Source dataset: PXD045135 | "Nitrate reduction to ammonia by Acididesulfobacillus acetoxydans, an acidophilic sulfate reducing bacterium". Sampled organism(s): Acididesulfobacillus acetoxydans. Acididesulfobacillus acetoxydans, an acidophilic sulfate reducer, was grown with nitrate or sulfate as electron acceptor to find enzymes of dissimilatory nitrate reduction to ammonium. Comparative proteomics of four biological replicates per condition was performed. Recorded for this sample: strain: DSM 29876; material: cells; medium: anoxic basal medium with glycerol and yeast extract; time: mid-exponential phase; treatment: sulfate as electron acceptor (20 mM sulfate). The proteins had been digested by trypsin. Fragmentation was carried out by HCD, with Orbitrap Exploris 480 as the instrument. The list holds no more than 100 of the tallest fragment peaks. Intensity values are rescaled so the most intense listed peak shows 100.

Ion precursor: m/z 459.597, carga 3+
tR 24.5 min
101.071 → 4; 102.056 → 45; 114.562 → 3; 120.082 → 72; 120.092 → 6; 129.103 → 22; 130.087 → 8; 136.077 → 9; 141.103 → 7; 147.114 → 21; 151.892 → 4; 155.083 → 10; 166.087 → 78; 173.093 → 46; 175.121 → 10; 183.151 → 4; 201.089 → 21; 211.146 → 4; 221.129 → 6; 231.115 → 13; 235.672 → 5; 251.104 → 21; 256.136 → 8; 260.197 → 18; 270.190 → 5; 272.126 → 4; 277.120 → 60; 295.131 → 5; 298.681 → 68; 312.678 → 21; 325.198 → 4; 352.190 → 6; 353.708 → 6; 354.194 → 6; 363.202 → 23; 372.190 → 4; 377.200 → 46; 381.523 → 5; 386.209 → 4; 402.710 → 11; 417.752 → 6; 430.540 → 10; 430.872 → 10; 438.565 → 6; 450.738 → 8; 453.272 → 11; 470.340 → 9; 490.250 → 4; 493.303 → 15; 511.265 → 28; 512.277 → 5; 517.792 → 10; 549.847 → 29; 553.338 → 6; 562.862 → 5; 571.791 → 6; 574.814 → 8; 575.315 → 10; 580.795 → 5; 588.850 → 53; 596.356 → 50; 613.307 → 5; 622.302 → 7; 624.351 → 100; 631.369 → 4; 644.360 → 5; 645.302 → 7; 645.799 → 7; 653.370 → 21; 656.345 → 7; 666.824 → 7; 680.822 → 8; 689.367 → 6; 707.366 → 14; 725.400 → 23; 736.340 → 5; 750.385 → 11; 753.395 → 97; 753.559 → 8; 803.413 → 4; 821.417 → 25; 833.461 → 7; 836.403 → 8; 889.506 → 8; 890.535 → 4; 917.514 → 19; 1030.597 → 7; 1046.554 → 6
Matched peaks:
m/z 147.114: y1 +K
m/z 260.197: y2 +I
m/z 470.340: y4 +PI
m/z 235.672: y4²⁺
m/z 553.338: y10²⁺
m/z 588.850: y11²⁺ +A
m/z 653.370: y12²⁺ +E
m/z 201.089: b2 +AE
m/z 272.126: b3 +A
m/z 129.103: y1-H2O
m/z 130.087: y1-NH3
m/z 644.360: y12-H2O²⁺
m/z 173.093: a2
m/z 102.056: Imm-E
m/z 120.082: Imm-F
Proposed peptides:
- AEAFRGAGFPIIK | 99%
Chemical formula: C65H101N17O16; Cleavages seen: 6 of 12; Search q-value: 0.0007; From protein: N-(5'-phosphoribosyl)anthranilate isomerase (trpF, A0A8S0WZN8); Species: Acididesulfobacillus acetoxydans; Precursor neutral mass: 1375.769 Da; Stretches of unproven order: F4-F9, P10-I11